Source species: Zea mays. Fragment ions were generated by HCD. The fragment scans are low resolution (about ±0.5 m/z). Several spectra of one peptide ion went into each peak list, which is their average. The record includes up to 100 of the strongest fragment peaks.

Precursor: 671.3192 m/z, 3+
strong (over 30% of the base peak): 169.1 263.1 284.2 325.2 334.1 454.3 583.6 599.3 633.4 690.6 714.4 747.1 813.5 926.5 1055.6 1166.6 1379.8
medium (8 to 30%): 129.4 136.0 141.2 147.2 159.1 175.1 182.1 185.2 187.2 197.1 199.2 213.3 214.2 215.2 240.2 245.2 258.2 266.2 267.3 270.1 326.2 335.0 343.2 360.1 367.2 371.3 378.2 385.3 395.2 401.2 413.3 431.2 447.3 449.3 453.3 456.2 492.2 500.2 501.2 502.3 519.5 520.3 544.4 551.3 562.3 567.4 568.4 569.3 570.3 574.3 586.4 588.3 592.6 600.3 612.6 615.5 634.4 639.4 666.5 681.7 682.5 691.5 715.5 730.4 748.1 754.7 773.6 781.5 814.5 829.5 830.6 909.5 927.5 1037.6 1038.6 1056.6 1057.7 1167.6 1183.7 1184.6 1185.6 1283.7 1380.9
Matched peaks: y1+ (147.2), b2-H2O+ (169.1), b2+ (187.2), y2-H2O+ (266.2), y2+ (284.2), b3+ (334.1), y3+ (413.3), b4-H2O+ (431.2), b4+ (449.3), b5+ (520.3), y9++ (592.6), y4+ (599.3), b6+ (633.4), b6+ iso1 (634.4), y11++ (690.6), y5+ (714.4), y5+ iso1 (715.5), b7+ (730.4), y12++ (747.1), y6+ (813.5), y6+ iso1 (814.5), b8+ (829.5), y7-NH3+ (909.5), y7+ (926.5), y7+ iso1 (927.5), y8+ (1055.6), y8+ iso1 (1056.6), y9+ (1183.7), y9+ iso1 (1184.6), y11+ (1379.8), y11+ iso1 (1380.9)
Suggested sequence: ADM(ox)DALPVQELVDWEHK
Probability correct: 99%
Other contenders: none
PTMs: oxidation on M3
Molecular formula: C88H134N22O30S
Monoisotopic mass: 2010.9357 Da
Order not shown by the fragments: A1-D2